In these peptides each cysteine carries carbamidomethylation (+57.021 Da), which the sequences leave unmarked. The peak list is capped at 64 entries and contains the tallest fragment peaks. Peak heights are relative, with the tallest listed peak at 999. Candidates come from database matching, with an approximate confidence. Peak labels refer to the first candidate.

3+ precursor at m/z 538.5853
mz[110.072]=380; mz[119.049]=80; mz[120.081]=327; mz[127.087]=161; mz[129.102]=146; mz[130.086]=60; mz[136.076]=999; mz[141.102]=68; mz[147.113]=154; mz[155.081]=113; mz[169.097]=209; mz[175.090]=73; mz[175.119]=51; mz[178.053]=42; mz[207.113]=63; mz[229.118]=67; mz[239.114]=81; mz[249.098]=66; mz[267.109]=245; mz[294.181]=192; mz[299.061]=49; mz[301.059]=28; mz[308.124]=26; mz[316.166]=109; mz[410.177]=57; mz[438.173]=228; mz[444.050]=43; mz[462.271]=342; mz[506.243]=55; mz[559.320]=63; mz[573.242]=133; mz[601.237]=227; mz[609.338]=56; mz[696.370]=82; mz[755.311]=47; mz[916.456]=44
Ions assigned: {"y1+": 147.113, "y2+": 294.181, "y4+": 462.271, "y5+": 609.338, "y6+": 696.370, "y8+": 916.456, "b2+": 267.109, "b4+": 438.173, "b5+": 601.237, "b7+": 755.311, "y1-H2O+": 129.102, "y1-NH3+": 130.086, "b2-H2O+": 249.098, "a2+": 239.114, "a4+": 410.177, "a5+": 573.242, "PG-CO internal": 127.087, "PA-CO internal": 141.102, "PG internal": 155.081, "PA internal": 169.097, "GYS internal": 308.124, "FPA internal": 316.166, "imm(H)": 110.072, "imm(F)": 120.081, "imm(Y)": 136.076}
Potential peptides:
1. HEGNYPGYSFPAFK 0.99
Mods: none; Formula: C77H100N18O21; Monoisotopic mass: 1612.7310 Da; Intensity explained: 88%; Observed mass: 1612.734 Da

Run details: The sample was digested using trypsin. Instrument for these spectra: Q Exactive.